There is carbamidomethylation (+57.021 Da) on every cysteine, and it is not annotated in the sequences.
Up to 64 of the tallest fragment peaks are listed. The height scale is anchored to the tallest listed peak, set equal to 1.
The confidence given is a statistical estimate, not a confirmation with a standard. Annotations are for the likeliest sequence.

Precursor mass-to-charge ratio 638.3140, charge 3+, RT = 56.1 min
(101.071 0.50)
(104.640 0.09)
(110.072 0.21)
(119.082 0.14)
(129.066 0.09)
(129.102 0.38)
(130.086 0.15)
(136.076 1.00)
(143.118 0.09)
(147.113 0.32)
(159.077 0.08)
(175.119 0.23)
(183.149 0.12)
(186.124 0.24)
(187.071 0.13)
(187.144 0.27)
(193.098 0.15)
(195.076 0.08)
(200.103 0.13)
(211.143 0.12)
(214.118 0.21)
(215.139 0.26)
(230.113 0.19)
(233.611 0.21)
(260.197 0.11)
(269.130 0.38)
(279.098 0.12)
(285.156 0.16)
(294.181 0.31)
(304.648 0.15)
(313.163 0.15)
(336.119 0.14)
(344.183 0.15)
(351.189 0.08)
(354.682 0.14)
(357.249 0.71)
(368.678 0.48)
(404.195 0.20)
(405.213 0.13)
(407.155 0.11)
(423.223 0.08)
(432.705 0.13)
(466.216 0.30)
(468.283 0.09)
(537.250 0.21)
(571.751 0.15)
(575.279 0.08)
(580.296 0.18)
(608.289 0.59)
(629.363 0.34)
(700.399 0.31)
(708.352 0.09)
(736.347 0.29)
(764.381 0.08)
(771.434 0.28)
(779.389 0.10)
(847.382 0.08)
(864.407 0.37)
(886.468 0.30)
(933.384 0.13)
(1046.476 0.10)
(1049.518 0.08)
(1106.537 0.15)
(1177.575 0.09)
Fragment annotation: y1 +K at 147.113 | y2 +L at 260.197 | y3 +P at 357.249 | y6 +GSQ at 629.363 | y7 +A at 700.399 | y8 +A at 771.434 | y9 +D at 886.468 | y10 +Y at 1049.518 | y11 +G at 1106.537 | y12 +A at 1177.575 | b3 +RGH at 351.189 | b4 +D at 466.216 | b4^2 at 233.611 | b5 +A at 537.250 | b5^2 at 269.130 | b6 +A at 608.289 | b6^2 at 304.648 | b7 +Q at 736.347 | b7^2 at 368.678 | b8^2 +A at 404.195 | b9 +G at 864.407 | b9^2 at 432.705 | b11^2 +YD at 571.751 | y1-H2O at 129.102 | y1-NH3 at 130.086 | y4-NH3 at 468.283 | y12-H2O^2 at 580.296 | b9-NH3 at 847.382 | a7 at 708.352 | int(AG) at 129.066 | int(DA-CO) at 159.077 | int(PL-CO) at 183.149 | int(DA) at 187.071 | int(AQ) at 200.103 | int(PL) at 211.143 | int(YD) at 279.098 | int(GYD) at 336.119 | int(AGYD) at 407.155 | immonium Q at 101.071 | immonium H at 110.072 | immonium Y at 136.076
Possible sequences:
#1 RGHDAAQAGYDAAGSQPLK [confident]
Modified residues: none; Monoisotopic mass: 1911.9187 Da; Error: +0.7 ppm; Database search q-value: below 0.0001; From protein: Glutamyl-tRNA(Gln) amidotransferase subunit A (gatA, Q7WEV1); Taxon: Bordetella bronchiseptica; Residues the ladder does not order: R1-H3, G14-Q16

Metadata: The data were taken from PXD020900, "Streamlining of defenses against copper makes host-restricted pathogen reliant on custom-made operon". Sample from Bordetella bronchiseptica. The peptides result from digestion with trypsin. The mass spectrometer used for acquisition was Q Exactive.